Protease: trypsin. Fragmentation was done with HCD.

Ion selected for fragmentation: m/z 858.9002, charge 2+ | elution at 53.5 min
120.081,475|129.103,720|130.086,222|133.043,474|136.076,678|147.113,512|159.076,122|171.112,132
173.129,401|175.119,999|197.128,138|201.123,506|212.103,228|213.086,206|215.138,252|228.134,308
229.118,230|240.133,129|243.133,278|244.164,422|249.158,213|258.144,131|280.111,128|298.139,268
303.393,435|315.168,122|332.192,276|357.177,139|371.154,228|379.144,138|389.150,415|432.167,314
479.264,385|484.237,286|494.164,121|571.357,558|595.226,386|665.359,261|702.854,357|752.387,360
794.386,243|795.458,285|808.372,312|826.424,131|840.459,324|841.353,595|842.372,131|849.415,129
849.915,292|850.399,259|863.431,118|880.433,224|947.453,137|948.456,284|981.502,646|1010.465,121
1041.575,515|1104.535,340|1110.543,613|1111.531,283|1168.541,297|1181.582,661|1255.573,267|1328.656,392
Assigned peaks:
y1 +K	147.113
y3 +GQ	332.192
y4 +F	479.264
y6 +SV	665.359
y7 +S	752.387
y9 +TQ	981.502
y10 +E	1110.543
y11 +A	1181.582
y12 +F	1328.656
b2 +ID	229.118
b3 +C[+57.0215]	389.150
y1-H2O	129.103
y1-NH3	130.086
y2-NH3	258.144
y3-NH3	315.168
y8-NH3	863.431
a2	201.123
prec-NH3 2+	850.399
internal C[+57.0215]FA	379.144
imm F	120.081
imm C(cam)	133.043
What it could be: {"IDC[+57.0215]FAETQSSVFGQK": "99%"}
Mods: carbamidomethylation on C3
Molecular formula: C74H113N19O26S
Monoisotopic mass: 1715.7825 Da
Error: +2.0 ppm
Share of listed intensity explained: 39%
Bonds covered: 10 of 14
Precursor neutral mass: 1715.786 Da
Residues whose order the peaks leave open: I1-D2, T7-Q8, S10-V11, G13-Q14